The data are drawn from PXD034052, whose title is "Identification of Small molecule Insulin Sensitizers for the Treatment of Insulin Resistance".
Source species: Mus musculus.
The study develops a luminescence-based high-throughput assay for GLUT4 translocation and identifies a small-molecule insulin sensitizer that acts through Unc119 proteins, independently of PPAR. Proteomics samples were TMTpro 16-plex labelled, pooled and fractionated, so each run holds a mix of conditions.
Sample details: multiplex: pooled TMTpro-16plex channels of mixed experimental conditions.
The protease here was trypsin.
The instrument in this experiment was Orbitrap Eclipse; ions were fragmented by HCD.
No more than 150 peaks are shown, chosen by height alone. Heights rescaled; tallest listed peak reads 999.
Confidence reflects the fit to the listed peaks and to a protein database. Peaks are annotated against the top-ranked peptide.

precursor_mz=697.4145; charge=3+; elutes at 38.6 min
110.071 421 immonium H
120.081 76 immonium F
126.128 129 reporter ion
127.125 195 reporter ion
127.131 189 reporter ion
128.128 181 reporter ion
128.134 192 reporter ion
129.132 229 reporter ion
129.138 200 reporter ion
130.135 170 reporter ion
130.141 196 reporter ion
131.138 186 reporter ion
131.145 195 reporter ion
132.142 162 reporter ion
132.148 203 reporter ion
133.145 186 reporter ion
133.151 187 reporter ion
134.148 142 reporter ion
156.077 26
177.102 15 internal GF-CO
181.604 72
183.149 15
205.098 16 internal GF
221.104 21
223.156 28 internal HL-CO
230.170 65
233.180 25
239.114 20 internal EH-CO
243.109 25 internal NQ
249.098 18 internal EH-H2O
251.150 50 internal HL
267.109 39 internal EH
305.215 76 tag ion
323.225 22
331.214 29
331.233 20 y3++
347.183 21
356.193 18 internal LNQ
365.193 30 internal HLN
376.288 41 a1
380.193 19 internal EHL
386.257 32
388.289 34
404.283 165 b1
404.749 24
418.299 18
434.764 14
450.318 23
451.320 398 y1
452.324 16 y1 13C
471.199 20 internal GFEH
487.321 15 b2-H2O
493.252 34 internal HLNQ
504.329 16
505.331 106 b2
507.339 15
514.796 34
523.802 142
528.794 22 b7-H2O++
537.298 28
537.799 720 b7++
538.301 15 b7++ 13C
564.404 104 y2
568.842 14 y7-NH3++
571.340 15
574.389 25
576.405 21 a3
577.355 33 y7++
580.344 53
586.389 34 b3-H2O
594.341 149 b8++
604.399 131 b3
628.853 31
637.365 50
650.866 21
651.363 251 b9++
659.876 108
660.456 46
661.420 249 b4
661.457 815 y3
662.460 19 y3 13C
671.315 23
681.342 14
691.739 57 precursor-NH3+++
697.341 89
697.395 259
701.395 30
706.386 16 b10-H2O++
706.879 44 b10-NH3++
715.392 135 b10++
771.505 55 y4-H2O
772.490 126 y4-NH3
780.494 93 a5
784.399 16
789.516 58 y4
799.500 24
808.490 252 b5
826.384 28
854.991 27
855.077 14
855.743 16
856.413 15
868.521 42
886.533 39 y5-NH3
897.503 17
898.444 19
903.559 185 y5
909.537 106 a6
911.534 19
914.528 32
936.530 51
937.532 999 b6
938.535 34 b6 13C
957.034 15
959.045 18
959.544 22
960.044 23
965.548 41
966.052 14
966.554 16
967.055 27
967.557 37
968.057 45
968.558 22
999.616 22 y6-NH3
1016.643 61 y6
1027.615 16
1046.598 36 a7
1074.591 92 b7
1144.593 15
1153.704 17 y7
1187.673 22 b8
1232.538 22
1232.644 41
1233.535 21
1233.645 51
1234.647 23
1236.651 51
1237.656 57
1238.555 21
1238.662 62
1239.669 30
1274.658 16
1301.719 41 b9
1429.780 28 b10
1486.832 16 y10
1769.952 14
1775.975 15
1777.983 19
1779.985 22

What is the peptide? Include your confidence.
[TMTpro]-VTVGFEHLNQPIK[TMTpro], 0.99

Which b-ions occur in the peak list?
b1, b2, b3, b4, b5, b6, b7, b8, b9 and b10.

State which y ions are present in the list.
y1, y2, y3, y4, y5, y6, y7 and y10.

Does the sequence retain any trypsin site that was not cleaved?
No.